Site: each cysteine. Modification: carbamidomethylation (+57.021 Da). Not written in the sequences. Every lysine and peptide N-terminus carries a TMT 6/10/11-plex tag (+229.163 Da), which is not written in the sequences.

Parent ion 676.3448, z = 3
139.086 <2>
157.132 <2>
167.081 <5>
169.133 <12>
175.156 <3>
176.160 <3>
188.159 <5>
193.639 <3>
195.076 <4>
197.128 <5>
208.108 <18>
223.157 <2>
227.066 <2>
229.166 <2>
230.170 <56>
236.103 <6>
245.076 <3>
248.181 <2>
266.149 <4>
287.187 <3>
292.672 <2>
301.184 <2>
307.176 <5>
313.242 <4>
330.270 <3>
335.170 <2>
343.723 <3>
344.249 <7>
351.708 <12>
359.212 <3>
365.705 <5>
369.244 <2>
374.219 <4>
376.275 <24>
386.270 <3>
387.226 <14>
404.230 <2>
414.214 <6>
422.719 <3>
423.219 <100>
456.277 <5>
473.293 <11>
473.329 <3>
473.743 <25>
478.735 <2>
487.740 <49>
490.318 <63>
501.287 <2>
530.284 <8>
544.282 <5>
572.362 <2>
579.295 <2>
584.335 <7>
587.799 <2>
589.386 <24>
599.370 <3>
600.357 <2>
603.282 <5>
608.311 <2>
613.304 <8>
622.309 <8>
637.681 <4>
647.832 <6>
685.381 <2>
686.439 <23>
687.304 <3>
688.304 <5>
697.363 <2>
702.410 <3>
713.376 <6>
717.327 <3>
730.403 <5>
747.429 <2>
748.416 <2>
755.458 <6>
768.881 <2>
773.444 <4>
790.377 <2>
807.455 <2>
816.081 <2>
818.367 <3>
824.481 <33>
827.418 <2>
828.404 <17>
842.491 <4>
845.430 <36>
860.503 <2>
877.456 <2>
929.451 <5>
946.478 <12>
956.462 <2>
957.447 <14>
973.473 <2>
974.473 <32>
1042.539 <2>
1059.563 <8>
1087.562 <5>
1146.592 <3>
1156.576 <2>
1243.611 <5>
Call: RSQEDEISS[+79.9663]PVNK
Posterior probability: 95%
Modified residues: phosphorylation on S9 | Formula: C76[13C]8H142N21[15N]2O32P | Explained intensity: 68% | Protein: Telomere-associated protein RIF1 (RIF1, Q5UIP0) | Protein positions: 2188-2200 | Measured neutral mass: 2026.013 Da | Stretches of unproven order: S2-Q3
Annotation: 376.275 y1 | 490.318 y2 | 589.386 y3 | 686.439 y4 | 343.723 y4²⁺ | 386.270 b1 | 193.639 b1²⁺ | 301.184 b3²⁺ | 730.403 b4 | 365.705 b4²⁺ | 845.430 b5 | 423.219 b5²⁺ | 974.473 b6 | 487.740 b6²⁺ | 1087.562 b7 | 544.282 b7²⁺ | 587.799 b8²⁺ | 473.293 y2-NH3 | 572.362 y3-NH3 | 755.458 y5-H3PO4 | 842.491 y6-H3PO4 | 456.277 b2-NH3 | 584.335 b3-NH3 | 292.672 b3-NH3²⁺ | 713.376 b4-NH3 | 827.418 b5-H2O | 828.404 b5-NH3 | 414.214 b5-H2O²⁺ | 956.462 b6-H2O | 957.447 b6-NH3 | 478.735 b6-H2O²⁺ | 1156.576 b8-H2O | 1243.611 b9-H3PO4 | 622.309 b9-H3PO4²⁺ | 702.410 a4 | 946.478 a6 | 1059.563 a7 | 169.133 int(PV-CO) | 197.128 int(PV) | 227.066 int(ED-H2O) | 245.076 int(ED) | 230.170 cleaved tag

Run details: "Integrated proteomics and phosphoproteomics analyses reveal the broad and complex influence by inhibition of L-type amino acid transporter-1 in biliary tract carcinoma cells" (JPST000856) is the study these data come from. organism=Homo sapiens. The sample: strain: KKU-213; material: biliary tract cancer cells; extract: IMAC phosphopeptide enrichment. Cleavage enzyme: trypsin. Data acquired on Q Exactive.